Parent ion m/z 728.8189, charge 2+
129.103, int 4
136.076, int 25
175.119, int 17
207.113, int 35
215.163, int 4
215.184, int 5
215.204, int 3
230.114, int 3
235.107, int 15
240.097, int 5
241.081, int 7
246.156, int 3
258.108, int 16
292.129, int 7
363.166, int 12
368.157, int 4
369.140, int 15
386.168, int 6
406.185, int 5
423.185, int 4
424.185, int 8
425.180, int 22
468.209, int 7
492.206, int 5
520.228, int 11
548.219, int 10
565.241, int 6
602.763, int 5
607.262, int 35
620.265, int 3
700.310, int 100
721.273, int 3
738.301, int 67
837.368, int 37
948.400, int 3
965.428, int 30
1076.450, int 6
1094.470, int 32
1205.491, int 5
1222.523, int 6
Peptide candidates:
#1 AYQEQVMSNC(+57.02)AR, high, 99%
Modified residues: carbamidomethylation on C10
Molecular formula: C58H93N19O21S2
Mass error: -0.2 ppm
Explained intensity: 67%
Cleavages seen: 10 of 11
Protein match: Serine hydroxymethyltransferase (LOC100843106, I1GNI8)
Organism: Brachypodium distachyon
Observed mass: 1455.623 Da
Stretches of unproven order: A1-Y2
Ion assignments:
129.103, int 4 = unknown
136.076, int 25 = imm Y
175.119, int 17 = y1
207.113, int 35 = a2
215.163, int 4 = unknown
215.184, int 5 = unknown
215.204, int 3 = unknown
230.114, int 3 = internal QE-CO
235.107, int 15 = b2
240.097, int 5 = internal QE-H2O
241.081, int 7 = unknown
246.156, int 3 = y2
258.108, int 16 = internal QE
292.129, int 7 = internal YQ
363.166, int 12 = b3
368.157, int 4 = internal QEQ-H2O
369.140, int 15 = unknown
386.168, int 6 = internal QEQ
406.185, int 5 = y3
423.185, int 4 = unknown
424.185, int 8 = unknown
425.180, int 22 = unknown
468.209, int 7 = unknown
492.206, int 5 = b4
520.228, int 11 = y4
548.219, int 10 = unknown
565.241, int 6 = unknown
602.763, int 5 = y10-H2O 2+
607.262, int 35 = y5
620.265, int 3 = b5
700.310, int 100 = unknown
721.273, int 3 = y6-NH3
738.301, int 67 = y6
837.368, int 37 = y7
948.400, int 3 = y8-NH3
965.428, int 30 = y8
1076.450, int 6 = y9-H2O
1094.470, int 32 = y9
1205.491, int 5 = y10-NH3
1222.523, int 6 = y10

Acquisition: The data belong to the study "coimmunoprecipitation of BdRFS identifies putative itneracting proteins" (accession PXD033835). This sample is of Brachypodium distachyon origin. Experimental condition: material: leaf; health: healthy; extract: co-immunoprecipitation eluate, in-gel trypsin digest. For digestion, trypsin was used. Mass spectrometer used: Q Exactive HF. These are deconvoluted peaks, so an ion of higher charge, the precursor included, can appear at its 1+ m/z.